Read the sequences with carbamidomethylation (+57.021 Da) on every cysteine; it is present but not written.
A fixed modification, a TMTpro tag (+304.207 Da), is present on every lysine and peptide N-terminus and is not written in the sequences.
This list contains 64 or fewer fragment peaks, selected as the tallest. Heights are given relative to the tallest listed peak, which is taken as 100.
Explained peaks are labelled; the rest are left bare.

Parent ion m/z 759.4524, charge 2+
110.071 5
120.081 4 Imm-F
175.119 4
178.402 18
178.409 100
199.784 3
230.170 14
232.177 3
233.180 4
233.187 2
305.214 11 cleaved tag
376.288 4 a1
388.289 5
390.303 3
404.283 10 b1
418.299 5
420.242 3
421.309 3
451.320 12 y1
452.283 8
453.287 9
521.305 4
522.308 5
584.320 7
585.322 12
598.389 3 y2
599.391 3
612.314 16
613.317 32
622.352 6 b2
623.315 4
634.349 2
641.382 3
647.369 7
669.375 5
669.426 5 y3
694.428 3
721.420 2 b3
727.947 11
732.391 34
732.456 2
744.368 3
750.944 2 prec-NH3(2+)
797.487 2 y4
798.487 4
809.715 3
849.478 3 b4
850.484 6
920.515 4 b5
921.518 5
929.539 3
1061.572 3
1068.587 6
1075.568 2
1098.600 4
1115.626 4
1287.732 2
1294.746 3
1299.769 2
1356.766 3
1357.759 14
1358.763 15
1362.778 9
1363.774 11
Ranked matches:
1) VW(+31.99)VQAFK - 0.40

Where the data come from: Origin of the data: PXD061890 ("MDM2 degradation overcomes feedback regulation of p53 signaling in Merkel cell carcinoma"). The biological source of the sample is Homo sapiens. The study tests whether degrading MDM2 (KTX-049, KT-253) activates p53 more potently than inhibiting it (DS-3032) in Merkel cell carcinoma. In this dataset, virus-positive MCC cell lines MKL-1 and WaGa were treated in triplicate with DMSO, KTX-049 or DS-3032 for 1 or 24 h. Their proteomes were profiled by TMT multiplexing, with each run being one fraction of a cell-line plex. Proteins were cut into peptides with trypsin. The mass spectrometer used was Orbitrap Fusion Lumos, with HCD as the fragmentation method.